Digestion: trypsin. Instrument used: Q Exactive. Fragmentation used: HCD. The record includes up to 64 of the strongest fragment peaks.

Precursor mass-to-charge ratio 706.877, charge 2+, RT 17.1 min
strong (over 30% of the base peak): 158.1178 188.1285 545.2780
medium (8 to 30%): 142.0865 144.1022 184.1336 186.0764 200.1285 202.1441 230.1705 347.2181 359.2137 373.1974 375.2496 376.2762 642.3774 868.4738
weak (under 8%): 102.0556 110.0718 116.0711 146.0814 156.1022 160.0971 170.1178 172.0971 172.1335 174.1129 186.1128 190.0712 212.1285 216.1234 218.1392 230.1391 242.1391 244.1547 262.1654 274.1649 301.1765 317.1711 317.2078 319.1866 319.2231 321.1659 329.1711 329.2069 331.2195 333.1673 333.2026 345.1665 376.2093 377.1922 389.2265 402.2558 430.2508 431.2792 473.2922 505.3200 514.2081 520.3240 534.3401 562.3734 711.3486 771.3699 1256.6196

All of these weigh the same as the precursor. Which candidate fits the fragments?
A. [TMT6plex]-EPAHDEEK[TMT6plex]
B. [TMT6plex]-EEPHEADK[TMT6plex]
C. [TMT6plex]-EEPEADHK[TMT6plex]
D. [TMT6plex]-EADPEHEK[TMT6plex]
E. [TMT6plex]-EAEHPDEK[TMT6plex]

It's D: [TMT6plex]-EADPEHEK[TMT6plex].

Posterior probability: 0.98
Annotation: 376.2762 y1+ +K[TMT6plex]; 505.3200 y2+ +E; 642.3774 y3+ +H; 868.4738 y5+ +PE; 359.2137 b1+ +[TMT6plex]-E; 430.2508 b2+ +A; 545.2780 b3+ +D; 771.3699 b5+ +PE; 331.2195 a1+; 402.2558 a2+; 102.0556 immonium E; 110.0718 immonium H; 230.1705 intact tag